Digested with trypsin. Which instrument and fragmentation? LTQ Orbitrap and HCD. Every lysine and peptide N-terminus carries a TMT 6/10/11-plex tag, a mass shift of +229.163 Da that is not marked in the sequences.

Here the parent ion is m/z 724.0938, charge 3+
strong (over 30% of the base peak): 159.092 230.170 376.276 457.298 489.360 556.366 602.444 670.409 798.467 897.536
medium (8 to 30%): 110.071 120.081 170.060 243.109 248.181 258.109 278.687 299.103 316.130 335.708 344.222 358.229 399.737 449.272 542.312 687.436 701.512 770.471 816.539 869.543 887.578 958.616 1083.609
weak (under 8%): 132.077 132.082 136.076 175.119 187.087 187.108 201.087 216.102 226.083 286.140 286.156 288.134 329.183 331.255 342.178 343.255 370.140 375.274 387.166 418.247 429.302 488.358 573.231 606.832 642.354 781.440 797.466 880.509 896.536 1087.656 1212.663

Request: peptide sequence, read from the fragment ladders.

With m/z 724.0938 and charge 3+, the precursor has a neutral mass of 2169.260 Da.

We read the y series from the C-terminus, starting from water plus a proton (19.018):
y1 376.276: +357.258 = K(+229.16)
y2 489.360: +113.084 = L/I
y3 602.444: +113.084 = L/I
y4 701.512: +99.068 = V
y5 816.539: +115.027 = D
y6 887.578: +71.039 = A
y7 958.616: +71.038 = A
y8 1087.656: +129.040 = E
Remainder from the last y ion to MH+: 1082.61 = a gap that this step does not resolve

b fragments, read from the N-terminus, starting with one proton (1.007):
b1 358.229: +357.222 = Q with the terminal +229.16
b2 457.298: +99.069 = V
b3 556.366: +99.068 = V
b4 670.409: +114.043 = N
b5 798.467: +128.058 = Q
b6 897.536: +99.069 = V
b7 1083.609: +186.073 = W
b8 1212.663: +129.054 = E

Calculated mass 2169.256 Da; matched peptide QVVNQVWEAADVLIK. The mass differences alone cannot distinguish L from I.

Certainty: 99%
Peak identities:
immonium W 159.092
int. EA 201.087
cleaved tag 230.170
int. NQ 243.109
int. AAD 258.109
int. ADV 286.140
int. VW 286.156
int. WE-CO 288.134
int. WE 316.130
int. VNQ 342.178
b1+ 358.229
y1+ 376.276
int. WEA 387.166
a2+ 429.302
b2+ 457.298
y2+ 489.360
b3+ 556.366
y3+ 602.444
b4+ 670.409
y4+ 701.512
a5+ 770.471
b5-NH3+ 781.440
b5+ 798.467
y5+ 816.539
a6+ 869.543
b6-NH3+ 880.509
y6+ 887.578
b6+ 897.536
y7+ 958.616
b7+ 1083.609
y8+ 1087.656
b8+ 1212.663